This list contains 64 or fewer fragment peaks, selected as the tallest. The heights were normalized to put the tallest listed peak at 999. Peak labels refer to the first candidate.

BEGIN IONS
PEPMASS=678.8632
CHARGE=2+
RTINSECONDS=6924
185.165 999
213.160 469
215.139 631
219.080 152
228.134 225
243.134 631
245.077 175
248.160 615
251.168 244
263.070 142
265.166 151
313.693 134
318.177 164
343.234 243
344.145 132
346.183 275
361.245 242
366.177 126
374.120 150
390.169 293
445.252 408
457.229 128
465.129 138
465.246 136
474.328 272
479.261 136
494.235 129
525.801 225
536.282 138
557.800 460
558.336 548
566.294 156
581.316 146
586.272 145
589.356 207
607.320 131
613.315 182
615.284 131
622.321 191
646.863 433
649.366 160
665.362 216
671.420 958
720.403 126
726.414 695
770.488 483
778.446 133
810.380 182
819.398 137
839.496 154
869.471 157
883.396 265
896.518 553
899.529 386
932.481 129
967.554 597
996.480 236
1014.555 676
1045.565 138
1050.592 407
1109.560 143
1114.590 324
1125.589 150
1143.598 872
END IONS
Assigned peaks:
  248.160 y2
  361.245 y3
  474.328 y4
  589.356 y5
  726.414 y6
  839.496 y7
  896.518 y8
  967.554 y9
  1114.590 y10
  557.800 y10(2+)
  622.321 y11(2+)
  243.134 b2
  390.169 b3
  883.396 b8
  996.480 b9
  1109.560 b10
  343.234 y3-18
  1050.592 y10-64
  525.801 y10-64(2+)
  613.315 y11-18(2+)
  819.398 b8-64
  932.481 b9-64
  1045.565 b10-64
  215.139 a2
  646.863 precursor-64(2+)
  366.177 internal IHD
  479.261 internal IHDI
Candidate peptides:
* LEM(ox)AGIHDILTK | 0.99
Elemental formula: C59H101N15O19S; Mass error: -0.0 ppm; Explained intensity: 46%; Stretches of unproven order: T11-K12

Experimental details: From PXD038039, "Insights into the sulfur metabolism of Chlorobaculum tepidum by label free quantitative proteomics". Derived from Chlorobaculum tepidum TLS. Sample details: material: whole cell lysate; time: 20 hours post incubation. Digested with trypsin. MS2 fragmentation method: HCD.